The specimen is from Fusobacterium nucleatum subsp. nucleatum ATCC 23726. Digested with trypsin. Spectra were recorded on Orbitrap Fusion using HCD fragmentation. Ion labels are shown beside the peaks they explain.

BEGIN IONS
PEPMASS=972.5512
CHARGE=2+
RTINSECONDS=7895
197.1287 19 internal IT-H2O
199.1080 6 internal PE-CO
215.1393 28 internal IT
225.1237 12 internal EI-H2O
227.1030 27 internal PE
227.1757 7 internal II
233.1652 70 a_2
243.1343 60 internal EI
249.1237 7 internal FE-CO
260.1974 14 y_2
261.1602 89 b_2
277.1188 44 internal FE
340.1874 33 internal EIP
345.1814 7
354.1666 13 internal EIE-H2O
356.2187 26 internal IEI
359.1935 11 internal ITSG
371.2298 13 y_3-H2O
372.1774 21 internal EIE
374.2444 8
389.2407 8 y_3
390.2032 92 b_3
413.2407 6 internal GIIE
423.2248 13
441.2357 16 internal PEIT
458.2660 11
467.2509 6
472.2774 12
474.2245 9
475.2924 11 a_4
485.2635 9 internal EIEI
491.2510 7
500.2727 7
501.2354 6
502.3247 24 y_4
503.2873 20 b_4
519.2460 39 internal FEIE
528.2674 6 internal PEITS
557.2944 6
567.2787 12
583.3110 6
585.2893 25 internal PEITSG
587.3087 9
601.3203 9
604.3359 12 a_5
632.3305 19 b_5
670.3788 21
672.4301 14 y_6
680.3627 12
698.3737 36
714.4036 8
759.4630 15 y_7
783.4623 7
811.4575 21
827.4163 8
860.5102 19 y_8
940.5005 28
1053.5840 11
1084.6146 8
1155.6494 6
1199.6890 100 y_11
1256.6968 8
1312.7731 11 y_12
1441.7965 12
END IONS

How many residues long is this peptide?
Residue count: 17.

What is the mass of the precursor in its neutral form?
The calculation (m/z − 1.00728) × 2 returns 1943.088 Da.

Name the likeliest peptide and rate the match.
LFEIEIPEITSGIIEIK, confident, 99%

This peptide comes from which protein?
Transcription termination/antitermination protein NusA (nusA, D5RDJ3), residues 214 to 230.

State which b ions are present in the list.
b2, b3, b4 and b5.